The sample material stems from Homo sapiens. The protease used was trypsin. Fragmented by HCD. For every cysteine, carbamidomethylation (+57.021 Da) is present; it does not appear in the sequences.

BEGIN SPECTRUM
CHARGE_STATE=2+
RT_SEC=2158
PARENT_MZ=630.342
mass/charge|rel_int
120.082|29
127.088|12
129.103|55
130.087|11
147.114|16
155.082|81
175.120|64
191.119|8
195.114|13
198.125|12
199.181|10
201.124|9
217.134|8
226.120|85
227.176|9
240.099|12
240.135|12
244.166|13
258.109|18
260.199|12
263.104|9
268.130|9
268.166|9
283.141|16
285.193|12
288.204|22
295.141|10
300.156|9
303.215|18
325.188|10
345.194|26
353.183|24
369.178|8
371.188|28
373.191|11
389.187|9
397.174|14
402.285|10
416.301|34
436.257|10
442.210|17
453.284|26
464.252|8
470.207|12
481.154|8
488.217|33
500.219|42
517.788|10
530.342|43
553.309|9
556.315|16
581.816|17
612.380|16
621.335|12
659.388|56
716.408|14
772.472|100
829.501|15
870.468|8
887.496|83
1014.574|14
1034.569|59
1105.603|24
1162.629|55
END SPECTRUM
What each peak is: 120.082 = imm(F); 127.088 = a2; 155.082 = b2; 175.120 = y1; 198.125 = a3; 226.120 = b3; 240.099 = internal EQ-18; 258.109 = internal EQ; 263.104 = internal FD; 303.215 = y2; 345.194 = a4; 373.191 = b4; 402.285 = y3; 470.207 = b5-18; 488.217 = b5; 517.788 = y8^2; 530.342 = y4; 553.309 = y9^2; 581.816 = y10^2; 621.335 = p-18^2; 659.388 = y5; 772.472 = y6; 870.468 = y7-17; 887.496 = y7; 1034.569 = y8; 1105.603 = y9; 1162.629 = y10
Top hit: PGAFDLEQVKR
Match probability: 0.99
Modifications: none | Elemental formula: C56H90N16O17 | Matched intensity: 61% | Bond coverage: 10 of 10 | Organism: Homo sapiens | Measured neutral mass: 1258.669 Da